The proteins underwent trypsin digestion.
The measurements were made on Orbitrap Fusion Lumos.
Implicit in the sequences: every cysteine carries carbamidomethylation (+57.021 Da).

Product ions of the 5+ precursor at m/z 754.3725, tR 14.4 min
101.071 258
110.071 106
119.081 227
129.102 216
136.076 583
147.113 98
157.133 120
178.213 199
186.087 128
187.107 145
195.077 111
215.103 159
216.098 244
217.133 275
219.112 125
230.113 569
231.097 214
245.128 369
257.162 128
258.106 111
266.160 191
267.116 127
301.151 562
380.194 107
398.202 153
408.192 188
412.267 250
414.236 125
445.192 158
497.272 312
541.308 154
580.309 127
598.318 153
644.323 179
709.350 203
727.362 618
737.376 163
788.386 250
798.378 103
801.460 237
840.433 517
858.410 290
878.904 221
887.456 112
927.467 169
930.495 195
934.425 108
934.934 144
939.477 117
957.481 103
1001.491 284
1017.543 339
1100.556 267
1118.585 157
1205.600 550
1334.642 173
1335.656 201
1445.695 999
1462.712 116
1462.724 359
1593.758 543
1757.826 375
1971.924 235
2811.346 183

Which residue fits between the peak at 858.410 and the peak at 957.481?
The spacing of 99.071 matches valine (V), whose residue mass is 99.068.

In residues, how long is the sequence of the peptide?
Residues: 33.

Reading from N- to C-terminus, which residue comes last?
Residue: lysine (K).

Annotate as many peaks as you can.
y1 +K 147.113
y3 +HK 412.267
y4 +E 541.308
y6 +FL 801.460
y7 +E 930.495
y8 +S 1017.543
y9 +T 1118.585
y10 +S 1205.600
y11 +E 1334.642
y12 +Q 1462.712
y13 +M 1593.758
y14 2+ +Y 878.904
y16 +SQ 1971.924
y24 2811.346
b2 +TQ 230.113
b3 +A 301.151
b4 +L 414.236
b6 +TE 644.323
b8 +VD 858.410
b9 +V 957.481
y1-H2O 129.102
y9-H2O 1100.556
y12-NH3 1445.695
y13-H2O 2+ 788.386
y15-NH3 2+ 934.425
b5-H2O 497.272
b9-H2O 939.477
internal VD-CO 187.107
internal VD 215.103
internal SQ 216.098
internal TE 231.097
internal QE 258.106
internal HK 266.160
internal LEH 380.194
internal PGKD 398.202
internal TEVD 445.192
internal PGKDVT 598.318
imm. Q 101.071
imm. H 110.071
imm. Y 136.076
y15-NH3 2+ 13C 934.934
y11 13C 1335.656

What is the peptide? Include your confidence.
- TQALTEVDVPGKDVTELSQYMQESTSEFLEHKK (confidence 99%)